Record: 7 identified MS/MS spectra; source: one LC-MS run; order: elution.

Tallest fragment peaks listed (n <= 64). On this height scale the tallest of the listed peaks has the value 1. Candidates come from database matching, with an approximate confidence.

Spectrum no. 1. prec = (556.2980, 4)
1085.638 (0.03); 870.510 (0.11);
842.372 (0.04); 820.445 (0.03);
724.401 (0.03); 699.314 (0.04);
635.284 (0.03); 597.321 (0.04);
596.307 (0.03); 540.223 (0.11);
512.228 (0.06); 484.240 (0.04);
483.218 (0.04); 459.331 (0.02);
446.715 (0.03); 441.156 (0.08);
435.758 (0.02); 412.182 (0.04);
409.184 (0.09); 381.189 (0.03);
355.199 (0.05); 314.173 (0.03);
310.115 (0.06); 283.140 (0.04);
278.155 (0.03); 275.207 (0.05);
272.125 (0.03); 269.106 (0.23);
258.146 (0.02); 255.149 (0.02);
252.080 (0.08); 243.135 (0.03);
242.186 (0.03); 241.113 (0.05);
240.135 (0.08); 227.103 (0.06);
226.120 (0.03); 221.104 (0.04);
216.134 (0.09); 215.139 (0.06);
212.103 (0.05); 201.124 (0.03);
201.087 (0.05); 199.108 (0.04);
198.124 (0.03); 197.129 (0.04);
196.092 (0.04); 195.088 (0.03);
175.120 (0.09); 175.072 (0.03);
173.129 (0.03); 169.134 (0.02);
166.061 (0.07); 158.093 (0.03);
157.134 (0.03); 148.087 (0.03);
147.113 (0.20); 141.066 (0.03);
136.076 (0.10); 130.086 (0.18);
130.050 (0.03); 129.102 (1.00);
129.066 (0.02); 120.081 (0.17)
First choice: MHGDVPEKEISKPNAEALKK selected as M+1
Posterior probability: 0.90
Theoretical neutral mass: 2220.1573 Da
Peak identities:
1085.638 (0.03) <y10>; 870.510 (0.11) <y8>;
842.372 (0.04) <unknown>; 820.445 (0.03) <unknown>;
724.401 (0.03) <unknown>; 699.314 (0.04) <unknown>;
635.284 (0.03) <unknown>; 597.321 (0.04) <PEKEI internal>;
596.307 (0.03) <PNAEAL internal>; 540.223 (0.11) <b5>;
512.228 (0.06) <b9 2+>; 484.240 (0.04) <PEKE internal>;
483.218 (0.04) <PNAEA internal>; 459.331 (0.02) <y4>;
446.715 (0.03) <unknown>; 441.156 (0.08) <b4>;
435.758 (0.02) <y8 2+>; 412.182 (0.04) <PNAE internal>;
409.184 (0.09) <HGDV internal>; 381.189 (0.03) <unknown>;
355.199 (0.05) <PEK internal>; 314.173 (0.03) <EAL internal>;
310.115 (0.06) <HGD internal>; 283.140 (0.04) <PNA internal>;
278.155 (0.03) <unknown>; 275.207 (0.05) <y2>;
272.125 (0.03) <GDV internal>; 269.106 (0.23) <b2>;
258.146 (0.02) <unknown>; 255.149 (0.02) <unknown>;
252.080 (0.08) <unknown>; 243.135 (0.03) <unknown>;
242.186 (0.03) <unknown>; 241.113 (0.05) <a2>;
240.135 (0.08) <unknown>; 227.103 (0.06) <unknown>;
226.120 (0.03) <unknown>; 221.104 (0.04) <unknown>;
216.134 (0.09) <unknown>; 215.139 (0.06) <unknown>;
212.103 (0.05) <unknown>; 201.124 (0.03) <unknown>;
201.087 (0.05) <unknown>; 199.108 (0.04) <unknown>;
198.124 (0.03) <unknown>; 197.129 (0.04) <unknown>;
196.092 (0.04) <unknown>; 195.088 (0.03) <unknown>;
175.120 (0.09) <unknown>; 175.072 (0.03) <unknown>;
173.129 (0.03) <unknown>; 169.134 (0.02) <unknown>;
166.061 (0.07) <unknown>; 158.093 (0.03) <unknown>;
157.134 (0.03) <unknown>; 148.087 (0.03) <unknown>;
147.113 (0.20) <y1>; 141.066 (0.03) <unknown>;
136.076 (0.10) <unknown>; 130.086 (0.18) <y1-NH3>;
130.050 (0.03) <unknown>; 129.102 (1.00) <y1-H2O>;
129.066 (0.02) <unknown>; 120.081 (0.17) <unknown>

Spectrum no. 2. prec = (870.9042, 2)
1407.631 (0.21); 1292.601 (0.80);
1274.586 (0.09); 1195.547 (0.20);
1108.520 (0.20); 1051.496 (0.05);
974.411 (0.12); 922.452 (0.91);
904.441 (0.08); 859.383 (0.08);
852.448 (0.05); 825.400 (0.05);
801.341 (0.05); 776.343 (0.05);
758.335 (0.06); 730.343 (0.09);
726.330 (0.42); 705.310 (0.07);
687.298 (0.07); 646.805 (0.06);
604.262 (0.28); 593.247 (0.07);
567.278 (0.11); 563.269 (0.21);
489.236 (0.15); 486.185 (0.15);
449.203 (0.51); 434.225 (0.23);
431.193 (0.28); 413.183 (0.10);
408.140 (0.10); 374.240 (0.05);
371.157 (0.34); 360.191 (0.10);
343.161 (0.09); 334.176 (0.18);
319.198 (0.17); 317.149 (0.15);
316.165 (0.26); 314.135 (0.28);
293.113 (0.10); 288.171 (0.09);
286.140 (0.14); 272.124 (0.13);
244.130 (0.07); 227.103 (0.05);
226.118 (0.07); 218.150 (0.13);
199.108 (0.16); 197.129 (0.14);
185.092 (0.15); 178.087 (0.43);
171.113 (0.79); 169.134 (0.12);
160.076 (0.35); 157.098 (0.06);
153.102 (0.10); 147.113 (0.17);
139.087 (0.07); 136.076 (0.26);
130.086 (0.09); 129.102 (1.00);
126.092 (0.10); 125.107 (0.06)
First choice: [Acetyl]-YKDPSGEPVYEDTAK
Posterior probability: 0.85
Alternatives: YK[Acetyl]DPSGEPVYEDTAK, probability 0.05
The doubt is over which residue is modified.
Theoretical neutral mass: 1739.7890 Da
Mass error: +2.8 ppm
Peak identities (top candidate):
1407.631 (0.21) <y13>; 1292.601 (0.80) <y12>;
1274.586 (0.09) <y12-H2O>; 1195.547 (0.20) <y11>;
1108.520 (0.20) <y10>; 1051.496 (0.05) <y9>;
974.411 (0.12) <unknown>; 922.452 (0.91) <y8>;
904.441 (0.08) <y8-H2O>; 859.383 (0.08) <unknown>;
852.448 (0.05) <unknown>; 825.400 (0.05) <y7>;
801.341 (0.05) <b7-H2O>; 776.343 (0.05) <unknown>;
758.335 (0.06) <unknown>; 730.343 (0.09) <unknown>;
726.330 (0.42) <y6>; 705.310 (0.07) <PVYEDT internal>;
687.298 (0.07) <unknown>; 646.805 (0.06) <y12 2+>;
604.262 (0.28) <PVYED internal>; 593.247 (0.07) <unknown>;
567.278 (0.11) <PSGEPV internal>; 563.269 (0.21) <y5>;
489.236 (0.15) <EPVY internal>; 486.185 (0.15) <unknown>;
449.203 (0.51) <b3>; 434.225 (0.23) <y4>;
431.193 (0.28) <b3-H2O>; 413.183 (0.10) <unknown>;
408.140 (0.10) <YED internal>; 374.240 (0.05) <unknown>;
371.157 (0.34) <PSGE internal>; 360.191 (0.10) <PVY internal>;
343.161 (0.09) <unknown>; 334.176 (0.18) <b2>;
319.198 (0.17) <y3>; 317.149 (0.15) <b2-NH3>;
316.165 (0.26) <b2-H2O>; 314.135 (0.28) <unknown>;
293.113 (0.10) <YE internal>; 288.171 (0.09) <unknown>;
286.140 (0.14) <unknown>; 272.124 (0.13) <unknown>;
244.130 (0.07) <KD internal>; 227.103 (0.05) <EP internal>;
226.118 (0.07) <unknown>; 218.150 (0.13) <y2>;
199.108 (0.16) <EP-CO internal>; 197.129 (0.14) <PV internal>;
185.092 (0.15) <PS internal>; 178.087 (0.43) <a1>;
171.113 (0.79) <unknown>; 169.134 (0.12) <PV-CO internal>;
160.076 (0.35) <unknown>; 157.098 (0.06) <PS-CO internal>;
153.102 (0.10) <unknown>; 147.113 (0.17) <y1>;
139.087 (0.07) <unknown>; 136.076 (0.26) <imm(Y)>;
130.086 (0.09) <y1-NH3>; 129.102 (1.00) <y1-H2O>;
126.092 (0.10) <unknown>; 125.107 (0.06) <unknown>

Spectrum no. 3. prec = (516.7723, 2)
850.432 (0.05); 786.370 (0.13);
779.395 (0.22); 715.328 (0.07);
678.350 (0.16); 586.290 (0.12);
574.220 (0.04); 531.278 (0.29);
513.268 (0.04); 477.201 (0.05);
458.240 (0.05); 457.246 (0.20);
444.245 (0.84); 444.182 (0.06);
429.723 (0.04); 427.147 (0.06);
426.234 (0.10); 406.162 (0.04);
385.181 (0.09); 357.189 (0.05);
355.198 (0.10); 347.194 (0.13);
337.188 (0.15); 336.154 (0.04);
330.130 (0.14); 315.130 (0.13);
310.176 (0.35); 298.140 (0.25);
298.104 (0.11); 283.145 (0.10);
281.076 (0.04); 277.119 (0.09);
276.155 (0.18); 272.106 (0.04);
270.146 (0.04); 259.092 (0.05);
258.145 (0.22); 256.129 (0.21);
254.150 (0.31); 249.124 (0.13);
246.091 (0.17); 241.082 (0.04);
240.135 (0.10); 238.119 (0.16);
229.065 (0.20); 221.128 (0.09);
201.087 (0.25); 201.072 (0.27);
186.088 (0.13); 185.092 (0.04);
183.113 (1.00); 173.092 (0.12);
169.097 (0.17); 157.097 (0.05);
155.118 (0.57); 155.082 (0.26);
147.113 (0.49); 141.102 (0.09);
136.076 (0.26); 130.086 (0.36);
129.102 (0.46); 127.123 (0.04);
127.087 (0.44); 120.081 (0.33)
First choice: [Delta:H(2)C(2)]-VGATFSPAEK
Posterior probability: 0.90
Theoretical neutral mass: 1031.5288 Da
Mass error: +1.2 ppm
Peak identities:
850.432 (0.05) <y8>; 786.370 (0.13) <unknown>;
779.395 (0.22) <y7>; 715.328 (0.07) <unknown>;
678.350 (0.16) <y6>; 586.290 (0.12) <unknown>;
574.220 (0.04) <unknown>; 531.278 (0.29) <y5>;
513.268 (0.04) <y5-H2O>; 477.201 (0.05) <unknown>;
458.240 (0.05) <unknown>; 457.246 (0.20) <unknown>;
444.245 (0.84) <y4>; 444.182 (0.06) <unknown>;
429.723 (0.04) <unknown>; 427.147 (0.06) <unknown>;
426.234 (0.10) <y4-H2O>; 406.162 (0.04) <unknown>;
385.181 (0.09) <unknown>; 357.189 (0.05) <unknown>;
355.198 (0.10) <b4>; 347.194 (0.13) <y3>;
337.188 (0.15) <b4-H2O>; 336.154 (0.04) <TFS internal>;
330.130 (0.14) <unknown>; 315.130 (0.13) <unknown>;
310.176 (0.35) <unknown>; 298.140 (0.25) <PAE internal>;
298.104 (0.11) <unknown>; 283.145 (0.10) <unknown>;
281.076 (0.04) <unknown>; 277.119 (0.09) <unknown>;
276.155 (0.18) <y2>; 272.106 (0.04) <unknown>;
270.146 (0.04) <unknown>; 259.092 (0.05) <unknown>;
258.145 (0.22) <y2-H2O>; 256.129 (0.21) <SPA internal>;
254.150 (0.31) <b3>; 249.124 (0.13) <TF internal>;
246.091 (0.17) <unknown>; 241.082 (0.04) <unknown>;
240.135 (0.10) <unknown>; 238.119 (0.16) <SPA-H2O internal>;
229.065 (0.20) <unknown>; 221.128 (0.09) <TF-CO internal>;
201.087 (0.25) <AE internal>; 201.072 (0.27) <unknown>;
186.088 (0.13) <unknown>; 185.092 (0.04) <SP internal>;
183.113 (1.00) <b2>; 173.092 (0.12) <AT internal>;
169.097 (0.17) <PA internal>; 157.097 (0.05) <SP-CO internal>;
155.118 (0.57) <a2>; 155.082 (0.26) <AT-H2O internal>;
147.113 (0.49) <y1>; 141.102 (0.09) <PA-CO internal>;
136.076 (0.26) <unknown>; 130.086 (0.36) <y1-NH3>;
129.102 (0.46) <y1-H2O>; 127.123 (0.04) <unknown>;
127.087 (0.44) <unknown>; 120.081 (0.33) <imm(F)>

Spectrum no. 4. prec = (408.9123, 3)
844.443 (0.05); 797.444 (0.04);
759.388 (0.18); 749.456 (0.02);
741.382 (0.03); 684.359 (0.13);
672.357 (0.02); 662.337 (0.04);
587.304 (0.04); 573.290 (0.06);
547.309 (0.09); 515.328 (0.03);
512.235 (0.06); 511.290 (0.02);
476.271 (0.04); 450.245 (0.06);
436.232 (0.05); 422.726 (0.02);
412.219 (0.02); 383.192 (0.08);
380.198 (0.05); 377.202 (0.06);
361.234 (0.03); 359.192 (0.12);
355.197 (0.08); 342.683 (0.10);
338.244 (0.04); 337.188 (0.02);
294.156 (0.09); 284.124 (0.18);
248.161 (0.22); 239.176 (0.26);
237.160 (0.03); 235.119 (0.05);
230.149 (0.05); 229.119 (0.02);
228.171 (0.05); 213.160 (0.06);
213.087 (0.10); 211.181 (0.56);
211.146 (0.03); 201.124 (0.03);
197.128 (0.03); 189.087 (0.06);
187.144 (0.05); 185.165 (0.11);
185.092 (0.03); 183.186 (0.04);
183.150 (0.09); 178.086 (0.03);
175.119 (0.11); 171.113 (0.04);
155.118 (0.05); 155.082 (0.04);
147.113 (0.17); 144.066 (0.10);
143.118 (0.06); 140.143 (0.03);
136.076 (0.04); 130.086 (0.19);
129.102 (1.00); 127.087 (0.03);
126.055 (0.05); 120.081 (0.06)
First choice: [Delta:H(2)C(2)]-VLVKPDAVETK
Posterior probability: 0.85
Theoretical neutral mass: 1223.7125 Da
Mass error: +2.1 ppm
Peak identities:
844.443 (0.05) <unknown>; 797.444 (0.04) <unknown>;
759.388 (0.18) <y7>; 749.456 (0.02) <b7>;
741.382 (0.03) <y7-H2O>; 684.359 (0.13) <unknown>;
672.357 (0.02) <unknown>; 662.337 (0.04) <y6>;
587.304 (0.04) <unknown>; 573.290 (0.06) <unknown>;
547.309 (0.09) <y5>; 515.328 (0.03) <unknown>;
512.235 (0.06) <PDAVE internal>; 511.290 (0.02) <unknown>;
476.271 (0.04) <y4>; 450.245 (0.06) <unknown>;
436.232 (0.05) <unknown>; 422.726 (0.02) <unknown>;
412.219 (0.02) <KPDA internal>; 383.192 (0.08) <PDAV internal>;
380.198 (0.05) <y7 2+>; 377.202 (0.06) <y3>;
361.234 (0.03) <unknown>; 359.192 (0.12) <y3-H2O>;
355.197 (0.08) <unknown>; 342.683 (0.10) <unknown>;
338.244 (0.04) <b3>; 337.188 (0.02) <unknown>;
294.156 (0.09) <unknown>; 284.124 (0.18) <PDA internal>;
248.161 (0.22) <y2>; 239.176 (0.26) <b2>;
237.160 (0.03) <unknown>; 235.119 (0.05) <unknown>;
230.149 (0.05) <y2-H2O>; 229.119 (0.02) <unknown>;
228.171 (0.05) <unknown>; 213.160 (0.06) <unknown>;
213.087 (0.10) <unknown>; 211.181 (0.56) <a2>;
211.146 (0.03) <unknown>; 201.124 (0.03) <unknown>;
197.128 (0.03) <unknown>; 189.087 (0.06) <unknown>;
187.144 (0.05) <unknown>; 185.165 (0.11) <unknown>;
185.092 (0.03) <unknown>; 183.186 (0.04) <unknown>;
183.150 (0.09) <unknown>; 178.086 (0.03) <unknown>;
175.119 (0.11) <unknown>; 171.113 (0.04) <unknown>;
155.118 (0.05) <unknown>; 155.082 (0.04) <unknown>;
147.113 (0.17) <y1>; 144.066 (0.10) <unknown>;
143.118 (0.06) <unknown>; 140.143 (0.03) <unknown>;
136.076 (0.04) <unknown>; 130.086 (0.19) <y1-NH3>;
129.102 (1.00) <y1-H2O>; 127.087 (0.03) <unknown>;
126.055 (0.05) <unknown>; 120.081 (0.06) <unknown>

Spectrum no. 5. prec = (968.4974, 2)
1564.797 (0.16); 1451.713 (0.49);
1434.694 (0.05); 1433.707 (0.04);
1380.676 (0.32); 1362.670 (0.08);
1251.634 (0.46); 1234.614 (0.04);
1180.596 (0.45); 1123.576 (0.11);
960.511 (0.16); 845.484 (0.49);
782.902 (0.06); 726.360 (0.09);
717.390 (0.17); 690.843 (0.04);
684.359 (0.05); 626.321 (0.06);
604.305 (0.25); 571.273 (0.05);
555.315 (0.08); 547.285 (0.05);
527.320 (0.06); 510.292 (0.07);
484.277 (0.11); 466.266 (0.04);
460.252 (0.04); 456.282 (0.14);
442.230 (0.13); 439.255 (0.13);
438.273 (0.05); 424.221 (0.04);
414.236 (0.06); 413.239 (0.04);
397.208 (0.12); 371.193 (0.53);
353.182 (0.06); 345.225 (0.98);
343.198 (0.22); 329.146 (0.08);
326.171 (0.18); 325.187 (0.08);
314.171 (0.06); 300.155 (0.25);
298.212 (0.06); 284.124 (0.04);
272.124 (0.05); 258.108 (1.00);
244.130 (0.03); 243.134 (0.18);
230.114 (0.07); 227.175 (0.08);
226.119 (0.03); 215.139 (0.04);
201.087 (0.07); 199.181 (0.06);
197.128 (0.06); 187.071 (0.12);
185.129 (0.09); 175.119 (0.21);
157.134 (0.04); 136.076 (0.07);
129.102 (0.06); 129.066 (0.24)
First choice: AGELLAEAGYDKLGSDGIR selected as M+1
Posterior probability: 0.99
Theoretical neutral mass: 1933.9745 Da
Peak identities:
1564.797 (0.16) <y15>; 1451.713 (0.49) <y14>;
1434.694 (0.05) <y14-NH3>; 1433.707 (0.04) <y14-H2O>;
1380.676 (0.32) <y13>; 1362.670 (0.08) <y13-H2O>;
1251.634 (0.46) <y12>; 1234.614 (0.04) <y12-NH3>;
1180.596 (0.45) <y11>; 1123.576 (0.11) <y10>;
960.511 (0.16) <y9>; 845.484 (0.49) <y8>;
782.902 (0.06) <y15 2+>; 726.360 (0.09) <y14 2+>;
717.390 (0.17) <y7>; 690.843 (0.04) <y13 2+>;
684.359 (0.05) <b7>; 626.321 (0.06) <y12 2+>;
604.305 (0.25) <y6>; 571.273 (0.05) <unknown>;
555.315 (0.08) <b6>; 547.285 (0.05) <y5>;
527.320 (0.06) <a6>; 510.292 (0.07) <unknown>;
484.277 (0.11) <b5>; 466.266 (0.04) <b5-H2O>;
460.252 (0.04) <y4>; 456.282 (0.14) <a5>;
442.230 (0.13) <unknown>; 439.255 (0.13) <unknown>;
438.273 (0.05) <unknown>; 424.221 (0.04) <unknown>;
414.236 (0.06) <DKLG internal>; 413.239 (0.04) <GELL internal>;
397.208 (0.12) <unknown>; 371.193 (0.53) <b4>;
353.182 (0.06) <b4-H2O>; 345.225 (0.98) <y3>;
343.198 (0.22) <a4>; 329.146 (0.08) <AEAG internal>;
326.171 (0.18) <unknown>; 325.187 (0.08) <unknown>;
314.171 (0.06) <LAE internal>; 300.155 (0.25) <GEL internal>;
298.212 (0.06) <LLA internal>; 284.124 (0.04) <unknown>;
272.124 (0.05) <AEA internal>; 258.108 (1.00) <b3>;
244.130 (0.03) <DK internal>; 243.134 (0.18) <EL internal>;
230.114 (0.07) <a3>; 227.175 (0.08) <LL internal>;
226.119 (0.03) <unknown>; 215.139 (0.04) <EL-CO internal>;
201.087 (0.07) <AE internal>; 199.181 (0.06) <LL-CO internal>;
197.128 (0.06) <unknown>; 187.071 (0.12) <GE internal>;
185.129 (0.09) <LA internal>; 175.119 (0.21) <y1>;
157.134 (0.04) <LA-CO internal>; 136.076 (0.07) <imm(Y)>;
129.102 (0.06) <unknown>; 129.066 (0.24) <b2>

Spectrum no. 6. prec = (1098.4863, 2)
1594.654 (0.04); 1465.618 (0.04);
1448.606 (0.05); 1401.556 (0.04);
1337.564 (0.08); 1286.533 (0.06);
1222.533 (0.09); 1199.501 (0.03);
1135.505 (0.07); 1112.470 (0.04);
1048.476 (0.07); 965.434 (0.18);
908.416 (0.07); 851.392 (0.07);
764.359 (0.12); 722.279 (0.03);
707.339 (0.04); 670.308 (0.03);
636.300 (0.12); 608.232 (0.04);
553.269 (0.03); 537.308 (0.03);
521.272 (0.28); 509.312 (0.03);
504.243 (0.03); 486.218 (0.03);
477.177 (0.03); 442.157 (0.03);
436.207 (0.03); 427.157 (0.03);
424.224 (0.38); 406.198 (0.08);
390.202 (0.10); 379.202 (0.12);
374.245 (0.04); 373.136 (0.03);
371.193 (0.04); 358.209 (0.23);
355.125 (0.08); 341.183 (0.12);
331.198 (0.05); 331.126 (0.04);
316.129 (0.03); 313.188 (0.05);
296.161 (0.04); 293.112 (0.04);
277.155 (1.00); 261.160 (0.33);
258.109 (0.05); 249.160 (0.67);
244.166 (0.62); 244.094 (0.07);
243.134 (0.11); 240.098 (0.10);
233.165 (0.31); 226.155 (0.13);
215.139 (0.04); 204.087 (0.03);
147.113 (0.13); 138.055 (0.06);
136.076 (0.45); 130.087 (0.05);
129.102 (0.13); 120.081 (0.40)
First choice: YLFLEQDSSM[Oxidation]GGSGADYNPK selected as M+1
Posterior probability: 0.99
Theoretical neutral mass: 2193.9525 Da
Peak identities:
1594.654 (0.04) <y16-CH4SO>; 1465.618 (0.04) <y15-CH4SO>;
1448.606 (0.05) <unknown>; 1401.556 (0.04) <y14>;
1337.564 (0.08) <y14-CH4SO>; 1286.533 (0.06) <y13>;
1222.533 (0.09) <y13-CH4SO>; 1199.501 (0.03) <y12>;
1135.505 (0.07) <y12-CH4SO>; 1112.470 (0.04) <y11>;
1048.476 (0.07) <y11-CH4SO>; 965.434 (0.18) <y10>;
908.416 (0.07) <y9>; 851.392 (0.07) <y8>;
764.359 (0.12) <y7>; 722.279 (0.03) <unknown>;
707.339 (0.04) <y6>; 670.308 (0.03) <unknown>;
636.300 (0.12) <y5>; 608.232 (0.04) <unknown>;
553.269 (0.03) <unknown>; 537.308 (0.03) <b4>;
521.272 (0.28) <y4>; 509.312 (0.03) <a4>;
504.243 (0.03) <y4-NH3>; 486.218 (0.03) <LEQD internal>;
477.177 (0.03) <unknown>; 442.157 (0.03) <unknown>;
436.207 (0.03) <unknown>; 427.157 (0.03) <unknown>;
424.224 (0.38) <b3>; 406.198 (0.08) <unknown>;
390.202 (0.10) <FLE internal>; 379.202 (0.12) <unknown>;
374.245 (0.04) <LFL internal>; 373.136 (0.03) <EQD internal>;
371.193 (0.04) <LEQ internal>; 358.209 (0.23) <y3>;
355.125 (0.08) <EQD-H2O internal>; 341.183 (0.12) <y3-NH3>;
331.198 (0.05) <unknown>; 331.126 (0.04) <QDS internal>;
316.129 (0.03) <unknown>; 313.188 (0.05) <unknown>;
296.161 (0.04) <unknown>; 293.112 (0.04) <unknown>;
277.155 (1.00) <b2>; 261.160 (0.33) <LF internal>;
258.109 (0.05) <EQ internal>; 249.160 (0.67) <a2>;
244.166 (0.62) <y2>; 244.094 (0.07) <QD internal>;
243.134 (0.11) <LE internal>; 240.098 (0.10) <EQ-H2O internal>;
233.165 (0.31) <LF-CO internal>; 226.155 (0.13) <y2-H2O>;
215.139 (0.04) <LE-CO internal>; 204.087 (0.03) <unknown>;
147.113 (0.13) <y1>; 138.055 (0.06) <unknown>;
136.076 (0.45) <imm(Y)>; 130.087 (0.05) <y1-NH3>;
129.102 (0.13) <y1-H2O>; 120.081 (0.40) <imm(F)>

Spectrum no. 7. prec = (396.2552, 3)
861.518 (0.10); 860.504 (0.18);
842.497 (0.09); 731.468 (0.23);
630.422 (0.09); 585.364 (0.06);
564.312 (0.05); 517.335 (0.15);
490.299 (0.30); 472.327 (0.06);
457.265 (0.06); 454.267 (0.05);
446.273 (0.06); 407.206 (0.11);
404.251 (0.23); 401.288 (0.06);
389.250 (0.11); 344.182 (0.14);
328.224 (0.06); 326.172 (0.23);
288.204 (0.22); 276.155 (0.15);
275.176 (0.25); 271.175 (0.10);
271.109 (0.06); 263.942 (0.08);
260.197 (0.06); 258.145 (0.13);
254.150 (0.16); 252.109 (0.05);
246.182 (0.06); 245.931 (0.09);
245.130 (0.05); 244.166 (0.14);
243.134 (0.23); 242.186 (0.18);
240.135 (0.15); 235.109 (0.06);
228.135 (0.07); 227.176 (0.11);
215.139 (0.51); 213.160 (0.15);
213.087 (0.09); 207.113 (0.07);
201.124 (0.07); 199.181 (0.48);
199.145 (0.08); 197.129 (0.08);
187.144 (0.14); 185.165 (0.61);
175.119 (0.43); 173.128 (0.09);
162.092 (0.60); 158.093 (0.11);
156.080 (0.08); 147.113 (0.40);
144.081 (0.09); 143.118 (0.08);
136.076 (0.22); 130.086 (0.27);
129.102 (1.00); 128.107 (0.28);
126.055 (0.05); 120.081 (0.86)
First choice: VLIETLLKEK selected as M+1
Posterior probability: 0.99
Theoretical neutral mass: 1184.7380 Da
Peak identities:
861.518 (0.10) <unknown>; 860.504 (0.18) <y7>;
842.497 (0.09) <y7-H2O>; 731.468 (0.23) <y6>;
630.422 (0.09) <y5>; 585.364 (0.06) <unknown>;
564.312 (0.05) <unknown>; 517.335 (0.15) <y4>;
490.299 (0.30) <unknown>; 472.327 (0.06) <unknown>;
457.265 (0.06) <LIET internal>; 454.267 (0.05) <unknown>;
446.273 (0.06) <unknown>; 407.206 (0.11) <unknown>;
404.251 (0.23) <y3>; 401.288 (0.06) <unknown>;
389.250 (0.11) <unknown>; 344.182 (0.14) <IET internal>;
328.224 (0.06) <TLL internal>; 326.172 (0.23) <IET-H2O internal>;
288.204 (0.22) <unknown>; 276.155 (0.15) <y2>;
275.176 (0.25) <unknown>; 271.175 (0.10) <unknown>;
271.109 (0.06) <unknown>; 263.942 (0.08) <unknown>;
260.197 (0.06) <unknown>; 258.145 (0.13) <y2-H2O>;
254.150 (0.16) <unknown>; 252.109 (0.05) <unknown>;
246.182 (0.06) <unknown>; 245.931 (0.09) <unknown>;
245.130 (0.05) <unknown>; 244.166 (0.14) <unknown>;
243.134 (0.23) <unknown>; 242.186 (0.18) <unknown>;
240.135 (0.15) <unknown>; 235.109 (0.06) <unknown>;
228.135 (0.07) <unknown>; 227.176 (0.11) <unknown>;
215.139 (0.51) <unknown>; 213.160 (0.15) <b2>;
213.087 (0.09) <unknown>; 207.113 (0.07) <unknown>;
201.124 (0.07) <unknown>; 199.181 (0.48) <unknown>;
199.145 (0.08) <unknown>; 197.129 (0.08) <unknown>;
187.144 (0.14) <unknown>; 185.165 (0.61) <a2>;
175.119 (0.43) <unknown>; 173.128 (0.09) <unknown>;
162.092 (0.60) <unknown>; 158.093 (0.11) <unknown>;
156.080 (0.08) <unknown>; 147.113 (0.40) <y1>;
144.081 (0.09) <unknown>; 143.118 (0.08) <unknown>;
136.076 (0.22) <unknown>; 130.086 (0.27) <y1-NH3>;
129.102 (1.00) <y1-H2O>; 128.107 (0.28) <unknown>;
126.055 (0.05) <unknown>; 120.081 (0.86) <unknown>

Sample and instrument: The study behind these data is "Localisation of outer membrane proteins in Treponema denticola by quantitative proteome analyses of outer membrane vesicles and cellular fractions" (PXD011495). The sample was obtained from Treponema denticola ATCC 35405. Label-free proteomics of Treponema denticola outer membrane vesicles and cellular fractions to localise outer membrane proteins and lipoproteins. Whole cell samples are compared with other fractions across replicates. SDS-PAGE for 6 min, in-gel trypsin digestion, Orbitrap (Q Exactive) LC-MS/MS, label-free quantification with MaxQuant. Recorded for this sample: strain: ATCC 35405. Digested with trypsin. The mass spectrometer used was Q Exactive, with HCD as the fragmentation method.